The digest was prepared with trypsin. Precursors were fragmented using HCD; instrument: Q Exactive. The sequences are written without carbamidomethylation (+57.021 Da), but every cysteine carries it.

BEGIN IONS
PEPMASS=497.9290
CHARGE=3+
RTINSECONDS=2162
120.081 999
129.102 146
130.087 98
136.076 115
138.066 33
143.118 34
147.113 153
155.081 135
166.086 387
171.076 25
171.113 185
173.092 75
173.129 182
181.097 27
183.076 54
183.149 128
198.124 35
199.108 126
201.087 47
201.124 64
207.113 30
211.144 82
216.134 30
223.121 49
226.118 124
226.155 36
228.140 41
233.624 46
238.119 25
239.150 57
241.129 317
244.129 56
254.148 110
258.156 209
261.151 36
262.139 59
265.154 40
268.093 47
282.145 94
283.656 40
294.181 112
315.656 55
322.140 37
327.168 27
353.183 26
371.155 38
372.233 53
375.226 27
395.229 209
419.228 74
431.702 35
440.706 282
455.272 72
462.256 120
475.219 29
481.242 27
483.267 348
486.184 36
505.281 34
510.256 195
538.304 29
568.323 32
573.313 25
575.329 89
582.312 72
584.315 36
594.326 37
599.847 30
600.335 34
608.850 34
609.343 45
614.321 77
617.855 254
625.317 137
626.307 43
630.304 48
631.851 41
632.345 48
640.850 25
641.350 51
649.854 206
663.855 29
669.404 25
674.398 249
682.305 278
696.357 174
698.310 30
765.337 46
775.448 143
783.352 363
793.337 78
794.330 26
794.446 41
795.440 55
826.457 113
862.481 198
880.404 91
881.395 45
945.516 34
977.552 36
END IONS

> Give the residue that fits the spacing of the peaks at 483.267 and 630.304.
Delta = 147.037; match: methionine (M) with oxidation (residue mass 147.035).

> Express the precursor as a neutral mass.
Evaluating 3 × (m/z − 1.00728) gives 1490.765 Da.

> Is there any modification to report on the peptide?
Yes, the peptide is modified: oxidation on M5.

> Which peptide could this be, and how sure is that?
1. TRPQM(ox)STVRPGVF (high, 99%)

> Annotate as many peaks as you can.
166.086 [y1]; 265.154 [y2]; 419.228 [y4]; 575.329 [y5]; 674.398 [y6]; 775.448 [y7]; 862.481 [y8]; 258.156 [b2]; 483.267 [b4]; 630.304 [b5]; 315.656 [b5^2]; 614.321 [b11^2]; 663.855 [b12^2]; 945.516 [y9-CH4SO]; 241.129 [b2-NH3]; 233.624 [b4-NH3^2]; 455.272 [a4]; 254.148 [int PGV]; 120.081 [F immonium]

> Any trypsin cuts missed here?
There are none.

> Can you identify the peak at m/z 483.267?
m/z 483.267 is b4: the first 4 residues (TRPQ), charge 1+.

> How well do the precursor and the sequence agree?
Calc. m/z 497.9294, error -0.8 ppm.